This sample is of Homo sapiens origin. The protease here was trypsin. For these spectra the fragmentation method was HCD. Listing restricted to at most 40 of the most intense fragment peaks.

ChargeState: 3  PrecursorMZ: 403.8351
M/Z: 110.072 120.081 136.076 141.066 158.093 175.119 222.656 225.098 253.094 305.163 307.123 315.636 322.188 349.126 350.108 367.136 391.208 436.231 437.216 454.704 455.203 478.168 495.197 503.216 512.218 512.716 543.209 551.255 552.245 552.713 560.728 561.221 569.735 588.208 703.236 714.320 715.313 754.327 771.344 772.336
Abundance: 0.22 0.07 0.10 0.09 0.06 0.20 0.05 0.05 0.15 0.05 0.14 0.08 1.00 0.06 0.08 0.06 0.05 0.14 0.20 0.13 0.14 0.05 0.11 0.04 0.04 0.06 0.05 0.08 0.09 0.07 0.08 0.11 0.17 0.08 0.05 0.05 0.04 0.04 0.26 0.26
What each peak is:
- 175.119: y1
- 322.188: y2
- 437.216: y3
- 552.245: y4
- 715.313: y5
- 772.336: y6
- 455.203: y7 2+
- 512.716: y8 2+
- 569.735: y9 2+
- 495.197: b5
- 305.163: y2-NH3
- 754.327: y6-H2O
- 560.728: y9-H2O 2+
- 561.221: y9-NH3 2+
- 478.168: b5-NH3
- 158.093: a2
- 225.098: DH-CO internal
- 253.094: DH internal
- 367.136: NDH internal
- 110.072: immonium H
- 120.081: immonium F
- 136.076: immonium Y
Leading candidate: ANDHGYDN(+0.98)FR, 0.60; alternatively AN(+0.98)DHGYDNFR, 0.40
These differ only in where the modification sits.
Protein: Endothelin receptor type B (EDNRB, P24530) | Residues: 425-434 | Observed mass: 1208.483 Da